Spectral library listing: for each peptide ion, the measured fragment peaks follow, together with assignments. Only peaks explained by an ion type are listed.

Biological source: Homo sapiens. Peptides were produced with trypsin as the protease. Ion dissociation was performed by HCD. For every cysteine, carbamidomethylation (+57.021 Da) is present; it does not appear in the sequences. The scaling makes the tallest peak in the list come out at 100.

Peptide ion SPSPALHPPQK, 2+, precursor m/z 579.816
* 110.071 17 = immonium H
* 129.102 60 = y(1)-18
* 130.086 6 = y(1)-17
* 147.113 14 = y(1)
* 157.097 39 = a(2)
* 185.092 36 = b(2)
* 254.113 7 = b(3)-18
* 258.146 5 = y(2)-17
* 272.124 13 = b(3)
* 323.170 8 = internal PPQ
* 372.223 16 = y(3)
* 419.239 9 = internal PALH
* 444.257 22 = y(8)^2+
* 451.266 7 = y(4)-18
* 469.276 100 = y(4)
* 606.334 12 = y(5)
* 719.419 5 = y(6)
* 790.456 7 = y(7)
* 887.508 36 = y(8)
* 974.539 21 = y(9)
Reliability: confident, 99%

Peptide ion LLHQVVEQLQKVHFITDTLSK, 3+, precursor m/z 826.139
* 110.072 50 = immonium H
* 120.081 4 = immonium F
* 129.103 36 = y(1)-18
* 130.087 4 = y(1)-17
* 147.113 9 = y(1)
* 199.181 12 = a(2)
* 216.135 6 = y(2)-18
* 234.145 43 = y(2)
* 266.125 29 = internal HQ
* 364.237 61 = b(3)
* 448.275 31 = y(4)
* 492.294 33 = b(4)
* 591.362 30 = b(5)
* 664.352 11 = y(6)
* 690.437 10 = b(6)
* 708.903 10 = y(12)^2+
* 750.747 100 = y(19)^3+
* 777.444 11 = y(7)
* 819.476 10 = b(7)
* 820.470 12 = precursor-17^3+
* 894.003 9 = y(15)^2+
* 894.502 12 = y(15)^2+ isotope
* 924.509 14 = y(8)
* 943.522 43 = y(16)^2+
* 993.056 29 = y(17)^2+
* 1048.578 13 = y(18)-17^2+
* 1057.086 39 = y(18)^2+
* 1061.574 39 = y(9)
* 1160.632 11 = y(10)
* 1188.673 12 = b(10)
Reliability: confident, 99%

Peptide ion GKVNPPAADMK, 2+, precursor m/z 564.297
* 129.102 71 = y(1)-18
* 130.086 9 = y(1)-17
* 147.113 23 = y(1)
* 169.097 5 = b(2)-17
* 186.123 41 = b(2)
* 214.119 5 = internal VN
* 240.135 5 = b(5)-17^2+
* 257.198 5 = a(3)
* 266.150 6 = internal PPA
* 267.181 25 = b(3)-18
* 278.153 24 = y(2)
* 285.191 21 = b(3)
* 337.188 7 = internal PPAA
* 355.160 10 = internal PAAD
* 365.184 5 = y(7)^2+
* 382.209 8 = b(4)-17
* 393.182 5 = y(3)
* 399.234 8 = b(4)
* 452.212 27 = internal PPAAD
* 464.217 7 = y(4)
* 486.202 4 = internal PAADM
* 583.254 6 = internal PPAADM
* 632.306 25 = y(6)
* 711.350 6 = y(7)-18
* 729.358 100 = y(7)
* 826.379 4 = y(8)-17
* 843.401 22 = y(8)
* 850.444 7 = b(9)
* 942.472 9 = y(9)
Reliability: confident, 99%